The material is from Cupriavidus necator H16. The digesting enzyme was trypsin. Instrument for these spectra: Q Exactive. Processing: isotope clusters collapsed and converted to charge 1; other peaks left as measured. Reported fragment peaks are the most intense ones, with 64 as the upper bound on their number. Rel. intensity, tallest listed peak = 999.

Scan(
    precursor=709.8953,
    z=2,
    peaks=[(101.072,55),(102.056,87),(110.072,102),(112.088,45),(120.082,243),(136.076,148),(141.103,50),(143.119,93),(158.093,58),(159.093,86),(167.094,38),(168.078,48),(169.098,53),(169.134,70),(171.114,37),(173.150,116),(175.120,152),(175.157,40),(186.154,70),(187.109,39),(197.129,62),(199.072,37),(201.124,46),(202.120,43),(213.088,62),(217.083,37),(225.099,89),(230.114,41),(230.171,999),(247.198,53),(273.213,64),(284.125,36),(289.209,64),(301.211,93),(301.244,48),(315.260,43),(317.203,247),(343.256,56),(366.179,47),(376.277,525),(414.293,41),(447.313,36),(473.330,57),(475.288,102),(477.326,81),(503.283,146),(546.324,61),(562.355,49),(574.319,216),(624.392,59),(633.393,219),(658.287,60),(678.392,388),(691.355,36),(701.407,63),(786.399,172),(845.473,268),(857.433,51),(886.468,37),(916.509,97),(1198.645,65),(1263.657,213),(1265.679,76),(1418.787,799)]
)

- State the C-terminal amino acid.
  Lysine [K].

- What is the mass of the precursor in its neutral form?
  Applying (m/z − 1.00728) × 2 yields 1417.776 Da.

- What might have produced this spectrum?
  [TMT6plex]-SWAPDAWK[TMT6plex] [99%]

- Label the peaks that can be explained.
  159.093 = Imm-W, 230.171 = cleaved tag, 284.125 = internal-APD, 289.209 = a1, 317.203 = b1, 376.277 = y1, 475.288 = a2, 503.283 = b2, 546.324 = a3, 562.355 = y2, 574.319 = b3, 633.393 = y3, 786.399 = b5, 845.473 = y5, 857.433 = b6, 916.509 = y6, 1418.787 = precursor

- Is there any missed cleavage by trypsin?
  It has none.

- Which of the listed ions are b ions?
  b1, b2, b3, b5 and b6.